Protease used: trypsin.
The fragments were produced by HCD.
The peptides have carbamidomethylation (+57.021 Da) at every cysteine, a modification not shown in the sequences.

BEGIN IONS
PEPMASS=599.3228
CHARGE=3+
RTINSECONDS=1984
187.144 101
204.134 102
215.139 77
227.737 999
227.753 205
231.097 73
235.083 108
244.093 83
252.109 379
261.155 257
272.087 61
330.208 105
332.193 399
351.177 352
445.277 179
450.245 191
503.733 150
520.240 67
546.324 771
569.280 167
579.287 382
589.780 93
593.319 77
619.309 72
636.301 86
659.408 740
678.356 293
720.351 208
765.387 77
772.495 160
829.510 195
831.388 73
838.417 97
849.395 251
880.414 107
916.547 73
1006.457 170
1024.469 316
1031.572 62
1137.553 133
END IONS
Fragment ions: y2 204.134; y3 261.155; y4 332.193; y5 445.277; y6 546.324; y7 659.408; y7++ 330.208; y8 772.495; y9 829.510; y10 916.547; y11 1031.572; b2 252.109; b3 351.177; b4 450.245; b5 579.287; b6 678.356; b7 765.387; b8 880.414; b10 1024.469; b11 1137.553; b11++ 569.280; b2-NH3 235.083; b10-H2O 1006.457; b10-H2O++ 503.733; p-H2O+++ 593.319; internal IT-CO 187.144; internal IT 215.139
Likeliest peptide: NHVVEVSDSGLITIAGGK, 99%
Formula: C77H130N22O27 | Theoretical neutral mass: 1794.9476 Da | Precursor mass error: -0.6 ppm | Backbone bonds with an ion: 15 of 17 | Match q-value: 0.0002 | Precursor neutral mass: 1794.947 Da | Order taken from the database: N1-H2, G17-K18